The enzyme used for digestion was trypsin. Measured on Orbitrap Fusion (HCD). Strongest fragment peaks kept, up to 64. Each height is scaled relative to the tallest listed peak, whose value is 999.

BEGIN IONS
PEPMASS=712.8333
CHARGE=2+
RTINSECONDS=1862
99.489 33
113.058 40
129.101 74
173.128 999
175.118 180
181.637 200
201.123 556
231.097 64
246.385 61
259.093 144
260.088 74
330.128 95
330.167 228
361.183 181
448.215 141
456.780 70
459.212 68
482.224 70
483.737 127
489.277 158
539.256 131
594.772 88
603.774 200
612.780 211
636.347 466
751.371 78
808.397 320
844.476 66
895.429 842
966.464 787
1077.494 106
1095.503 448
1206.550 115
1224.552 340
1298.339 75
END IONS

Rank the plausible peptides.
SLEEASGDFKGER (99%)

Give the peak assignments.
173.128 is a2; 175.118 is y1; 201.123 is b2; 231.097 is int(EE-CO); 259.093 is int(EE); 260.088 is int(SGD); 330.128 is int(EEA); 330.167 is b3; 361.183 is y3; 448.215 is y8++; 459.212 is b4; 483.737 is y9++; 489.277 is y4; 539.256 is y10-H2O++; 603.774 is y11-H2O++; 612.780 is y11++; 636.347 is y5; 751.371 is y6; 808.397 is y7; 895.429 is y8; 966.464 is y9; 1077.494 is y10-H2O; 1095.503 is y10; 1206.550 is y11-H2O; 1224.552 is y11

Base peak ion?
Peak m/z 173.128 -> a2: the first 2 residues (SL), charge 1+, minus CO.

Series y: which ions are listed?
y1, y3, y4, y5, y6, y7, y8, y9, y10 and y11.

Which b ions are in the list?
b2, b3 and b4.